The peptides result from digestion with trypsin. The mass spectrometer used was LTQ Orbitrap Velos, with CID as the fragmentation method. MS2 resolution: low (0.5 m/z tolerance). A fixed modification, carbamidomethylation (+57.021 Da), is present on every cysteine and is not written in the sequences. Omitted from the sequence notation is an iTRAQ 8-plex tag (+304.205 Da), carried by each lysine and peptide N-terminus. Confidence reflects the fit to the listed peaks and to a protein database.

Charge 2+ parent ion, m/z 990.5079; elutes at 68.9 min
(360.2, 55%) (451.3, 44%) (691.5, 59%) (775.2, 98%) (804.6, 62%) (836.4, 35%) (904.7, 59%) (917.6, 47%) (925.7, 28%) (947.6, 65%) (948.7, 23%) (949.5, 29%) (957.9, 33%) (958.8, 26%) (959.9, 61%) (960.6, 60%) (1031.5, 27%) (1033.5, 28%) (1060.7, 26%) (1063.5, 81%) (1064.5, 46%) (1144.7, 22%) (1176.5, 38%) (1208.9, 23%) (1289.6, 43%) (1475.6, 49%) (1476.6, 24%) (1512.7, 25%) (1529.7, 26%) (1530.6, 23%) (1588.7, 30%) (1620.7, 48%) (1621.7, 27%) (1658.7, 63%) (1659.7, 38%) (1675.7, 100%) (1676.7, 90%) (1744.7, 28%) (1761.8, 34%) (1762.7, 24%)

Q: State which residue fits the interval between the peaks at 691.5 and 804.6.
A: They sit 113.1 apart, and that matches leucine or isoleucine (L/I) (residue mass 113.1).

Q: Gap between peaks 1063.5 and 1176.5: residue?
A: The step is 113.0; leucine or isoleucine (L/I) has residue mass 113.1 and matches it.

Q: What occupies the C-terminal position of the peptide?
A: Arginine, i.e. R.

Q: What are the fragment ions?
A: 360.2 y3 +GQR, 836.4 y7, 949.5 y8 +I, 1063.5 y9 +N, 1176.5 y10 +I, 1289.6 y11 +L, 1475.6 y13 +GE, 1588.7 y14 +L, 691.5 b4, 804.6 b5 +L, 917.6 b6 +I, 1031.5 b7 +N, 1144.7 b8 +I, 1620.7 b12, 1064.5 y9 isotope, 1476.6 y13 isotope, 1621.7 b12 isotope

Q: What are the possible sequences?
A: SLGELINICSNDGQR (confident, 99%)